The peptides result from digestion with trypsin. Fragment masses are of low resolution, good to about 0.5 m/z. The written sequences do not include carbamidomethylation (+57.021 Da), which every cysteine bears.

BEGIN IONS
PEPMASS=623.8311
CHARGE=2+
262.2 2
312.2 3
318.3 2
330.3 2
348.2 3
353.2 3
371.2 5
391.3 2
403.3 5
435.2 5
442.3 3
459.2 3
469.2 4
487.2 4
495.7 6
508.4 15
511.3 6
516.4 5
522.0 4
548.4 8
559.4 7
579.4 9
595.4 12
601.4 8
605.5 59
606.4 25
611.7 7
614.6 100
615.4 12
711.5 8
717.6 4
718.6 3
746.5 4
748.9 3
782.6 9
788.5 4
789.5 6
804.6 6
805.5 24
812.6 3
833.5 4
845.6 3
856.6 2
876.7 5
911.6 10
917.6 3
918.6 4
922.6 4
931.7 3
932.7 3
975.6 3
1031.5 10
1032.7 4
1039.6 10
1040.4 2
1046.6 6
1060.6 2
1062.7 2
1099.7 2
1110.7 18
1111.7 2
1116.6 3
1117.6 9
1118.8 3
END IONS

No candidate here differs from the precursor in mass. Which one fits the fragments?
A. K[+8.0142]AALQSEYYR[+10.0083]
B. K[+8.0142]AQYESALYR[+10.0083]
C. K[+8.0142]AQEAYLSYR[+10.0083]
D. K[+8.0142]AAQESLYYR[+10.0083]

C, K[+8.0142]AQEAYLSYR[+10.0083]. Matches among the b and y ions: 5 for A, 6 for B, 11 for C and 7 for D.

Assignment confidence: 0.99
Ion assignments: 318.3 b3-H2O, 330.3 y2-H2O, 348.2 y2, 435.2 y3, 508.4 a5, 548.4 y4, 614.6 prec-H2O 2+, 711.5 y5, 782.6 y6, 812.6 b7, 911.6 y7, 1039.6 y8, 1040.4 y8 M+1, 1062.7 b9, 1110.7 y9, 1111.7 y9 M+1